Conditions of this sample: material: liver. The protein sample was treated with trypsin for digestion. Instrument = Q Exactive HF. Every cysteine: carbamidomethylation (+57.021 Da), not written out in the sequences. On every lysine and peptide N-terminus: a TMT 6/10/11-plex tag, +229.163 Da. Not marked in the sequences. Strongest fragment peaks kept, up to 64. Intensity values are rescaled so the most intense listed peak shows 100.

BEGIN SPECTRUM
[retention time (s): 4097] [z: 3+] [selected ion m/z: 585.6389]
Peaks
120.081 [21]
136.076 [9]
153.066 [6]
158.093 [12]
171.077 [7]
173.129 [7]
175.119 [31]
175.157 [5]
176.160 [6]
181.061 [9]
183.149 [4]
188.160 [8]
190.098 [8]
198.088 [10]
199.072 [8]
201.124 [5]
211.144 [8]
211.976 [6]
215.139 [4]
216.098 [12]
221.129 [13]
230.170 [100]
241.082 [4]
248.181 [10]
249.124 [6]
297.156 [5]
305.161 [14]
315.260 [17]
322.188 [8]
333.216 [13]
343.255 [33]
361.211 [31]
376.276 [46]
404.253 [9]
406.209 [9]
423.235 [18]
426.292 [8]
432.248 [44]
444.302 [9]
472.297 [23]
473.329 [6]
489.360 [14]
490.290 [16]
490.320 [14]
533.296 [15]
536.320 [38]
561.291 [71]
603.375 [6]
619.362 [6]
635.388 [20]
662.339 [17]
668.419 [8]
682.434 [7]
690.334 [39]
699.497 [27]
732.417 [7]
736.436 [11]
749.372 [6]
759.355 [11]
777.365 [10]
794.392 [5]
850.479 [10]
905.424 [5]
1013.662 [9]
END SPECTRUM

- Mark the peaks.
  y1 175.119
y2 322.188
y3 423.235
y4 536.320
y5 635.388
y6 736.436
y7 850.479
b1 361.211
b2 432.248
b3 561.291
b4 690.334
b5 777.365
b6 905.424
y1-NH3 158.093
y2-NH3 305.161
y3-NH3 406.209
b5-H2O 759.355
a1 333.216
a2 404.253
a4 662.339
a5 749.372
internal TV-CO 173.129
internal SQ-H2O 198.088
internal TV 201.124
internal LT 215.139
internal SQ 216.098
internal TF-CO 221.129
internal TF 249.124
Imm-F 120.081
whole tag 230.170

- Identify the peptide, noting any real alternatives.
  MAEESQNTVLTFR
Estimated probability: 0.99
Alternatives: none close

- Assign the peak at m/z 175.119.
  m/z 175.119 is identified as y1, representing the last residue (R), charge 1+.